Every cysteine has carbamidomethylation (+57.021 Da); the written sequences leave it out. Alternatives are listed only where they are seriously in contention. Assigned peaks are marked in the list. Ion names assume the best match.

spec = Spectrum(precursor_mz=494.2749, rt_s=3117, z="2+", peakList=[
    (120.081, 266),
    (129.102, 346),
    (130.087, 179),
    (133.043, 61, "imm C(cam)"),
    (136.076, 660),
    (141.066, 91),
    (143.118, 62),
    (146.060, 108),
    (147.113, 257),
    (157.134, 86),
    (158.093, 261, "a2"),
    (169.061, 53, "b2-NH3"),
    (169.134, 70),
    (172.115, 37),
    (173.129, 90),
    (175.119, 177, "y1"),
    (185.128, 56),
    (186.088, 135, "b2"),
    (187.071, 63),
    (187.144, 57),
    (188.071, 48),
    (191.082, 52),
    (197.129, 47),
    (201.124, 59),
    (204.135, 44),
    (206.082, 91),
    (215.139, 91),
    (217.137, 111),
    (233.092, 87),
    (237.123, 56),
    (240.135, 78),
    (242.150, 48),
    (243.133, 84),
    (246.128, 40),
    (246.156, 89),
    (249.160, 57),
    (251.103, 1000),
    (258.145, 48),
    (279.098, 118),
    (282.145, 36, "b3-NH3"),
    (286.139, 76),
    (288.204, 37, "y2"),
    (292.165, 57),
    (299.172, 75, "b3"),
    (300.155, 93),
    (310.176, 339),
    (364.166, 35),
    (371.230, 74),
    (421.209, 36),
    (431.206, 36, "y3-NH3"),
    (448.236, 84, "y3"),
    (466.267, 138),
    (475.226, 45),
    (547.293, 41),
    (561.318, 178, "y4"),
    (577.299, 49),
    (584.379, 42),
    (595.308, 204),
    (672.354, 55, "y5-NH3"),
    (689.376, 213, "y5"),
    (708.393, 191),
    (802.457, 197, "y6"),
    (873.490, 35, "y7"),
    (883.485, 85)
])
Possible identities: {"NALQLCIR": "99%"}
PTMs: only the fixed ones | Calculated mass: 986.5331 Da | Mass error: +2.1 ppm | Matched intensity: 21% | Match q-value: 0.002 | Observed mass: 986.535 Da | Order not fixed by the main ion series: none

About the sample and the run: Proteins were subjected to digestion with trypsin. Peptides were fragmented with HCD and the spectra were recorded on Q Exactive.